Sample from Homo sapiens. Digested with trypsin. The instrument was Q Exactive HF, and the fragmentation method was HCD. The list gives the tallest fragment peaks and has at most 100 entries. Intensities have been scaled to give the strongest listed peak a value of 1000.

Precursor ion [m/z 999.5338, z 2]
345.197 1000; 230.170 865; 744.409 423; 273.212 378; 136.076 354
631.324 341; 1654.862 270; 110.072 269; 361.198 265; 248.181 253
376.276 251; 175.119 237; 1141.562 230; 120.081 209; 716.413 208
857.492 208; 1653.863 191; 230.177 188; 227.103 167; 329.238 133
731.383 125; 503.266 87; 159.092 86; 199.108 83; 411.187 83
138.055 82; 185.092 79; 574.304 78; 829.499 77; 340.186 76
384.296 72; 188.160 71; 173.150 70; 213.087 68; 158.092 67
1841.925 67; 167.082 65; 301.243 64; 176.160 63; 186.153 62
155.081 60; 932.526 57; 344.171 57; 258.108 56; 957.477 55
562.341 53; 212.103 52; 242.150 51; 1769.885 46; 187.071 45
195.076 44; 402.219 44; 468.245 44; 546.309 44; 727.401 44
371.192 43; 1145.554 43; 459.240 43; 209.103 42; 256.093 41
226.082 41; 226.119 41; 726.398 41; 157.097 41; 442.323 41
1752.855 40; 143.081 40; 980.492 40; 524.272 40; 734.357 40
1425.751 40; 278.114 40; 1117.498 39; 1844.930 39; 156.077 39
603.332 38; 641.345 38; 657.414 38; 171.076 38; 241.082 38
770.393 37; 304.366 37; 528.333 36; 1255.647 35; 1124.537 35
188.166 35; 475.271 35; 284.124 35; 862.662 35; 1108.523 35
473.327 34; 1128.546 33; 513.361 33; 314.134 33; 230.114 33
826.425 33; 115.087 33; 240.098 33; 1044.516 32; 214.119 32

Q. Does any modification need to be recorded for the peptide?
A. Yes. Present: a TMT 6/10/11-plex tag on the N-terminus and deamidation on N1.

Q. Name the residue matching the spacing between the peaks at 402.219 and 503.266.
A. Peak-to-peak difference 101.047; matches threonine (T), residue mass 101.048.

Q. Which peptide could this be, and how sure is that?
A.
#1 (+229.16)-N(+0.98)GTAGLIPSPELQEWR (high, 99%)

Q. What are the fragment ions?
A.
158.092: y1-NH3
159.092: imm. W
175.119: y1
212.103: internal GTA-H2O
230.114: internal GTA
230.170: intact tag
242.150: internal AGL
314.134: internal SPE
340.186: internal PEL
344.171: y2-NH3
345.197: b1
361.198: y2
371.192: internal ELQ
402.219: b2
411.187: internal PSPE
468.245: internal PELQ
475.271: a3
503.266: b3
524.272: internal PSPEL
546.309: a4
574.304: b4
603.332: a5
631.324: b5
716.413: a6
726.398: b6-H2O
731.383: y5
744.409: b6
829.499: a7
857.492: b7
957.477: y7
1044.516: y8
1124.537: y9-NH3
1141.562: y9
1653.863: y15
1654.862: y15 iso1

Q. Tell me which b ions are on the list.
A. b1, b2, b3, b4, b5, b6 and b7.

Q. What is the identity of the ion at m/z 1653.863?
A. What appears at m/z 1653.863 is y15, namely the last 15 residues (GTAGLIPSPELQEWR), charge 1+.